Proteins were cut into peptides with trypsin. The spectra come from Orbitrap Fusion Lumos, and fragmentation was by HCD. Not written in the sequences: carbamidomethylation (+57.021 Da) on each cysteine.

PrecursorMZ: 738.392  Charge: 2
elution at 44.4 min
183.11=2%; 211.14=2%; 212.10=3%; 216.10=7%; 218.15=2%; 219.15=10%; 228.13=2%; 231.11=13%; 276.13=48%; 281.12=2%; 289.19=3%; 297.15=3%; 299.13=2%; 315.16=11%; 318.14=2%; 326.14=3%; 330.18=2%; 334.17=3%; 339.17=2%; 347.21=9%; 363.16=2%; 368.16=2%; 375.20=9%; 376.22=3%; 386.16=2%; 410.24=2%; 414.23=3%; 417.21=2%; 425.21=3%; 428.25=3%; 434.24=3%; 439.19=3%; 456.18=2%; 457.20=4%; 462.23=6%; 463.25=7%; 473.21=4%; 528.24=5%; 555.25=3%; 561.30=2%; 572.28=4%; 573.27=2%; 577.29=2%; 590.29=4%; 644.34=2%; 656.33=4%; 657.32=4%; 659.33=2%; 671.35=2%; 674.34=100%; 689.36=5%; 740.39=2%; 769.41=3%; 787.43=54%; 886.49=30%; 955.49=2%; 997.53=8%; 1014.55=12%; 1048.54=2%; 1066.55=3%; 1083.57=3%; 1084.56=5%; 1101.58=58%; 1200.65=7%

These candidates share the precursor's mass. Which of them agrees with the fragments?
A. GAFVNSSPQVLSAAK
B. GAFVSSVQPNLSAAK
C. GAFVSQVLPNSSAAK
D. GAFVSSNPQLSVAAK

(C)

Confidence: 0.99
Fragment ions: 218.15 is y2 +AK; 289.19 is y3 +A; 376.22 is y4 +S; 463.25 is y5 +S; 577.29 is y6 +N; 674.34 is y7 +P; 787.43 is y8 +L; 886.49 is y9 +V; 1014.55 is y10 +Q; 1101.58 is y11 +S; 1200.65 is y12 +V; 276.13 is b3 +GAF; 375.20 is b4 +V; 462.23 is b5 +S; 590.29 is b6 +Q; 689.36 is b7 +V; 656.33 is y7-18; 657.32 is y7-17; 769.41 is y8-18; 997.53 is y10-17; 1083.57 is y11-18; 1084.56 is y11-17; 572.28 is b6-18; 573.27 is b6-17; 671.35 is b7-18; 347.21 is a4; 434.24 is a5; 211.14 is LP internal; 212.10 is PN internal; 216.10 is SQ internal; 228.13 is QV internal; 281.12 is PNS-18 internal; 297.15 is VSQ-18 internal; 299.13 is PNS internal; 315.16 is VSQ internal; 334.17 is FVS internal; 386.16 is PNSS internal; 414.23 is VSQV internal; 428.25 is SQVL internal; 457.20 is PNSSA internal; 528.24 is PNSSAA internal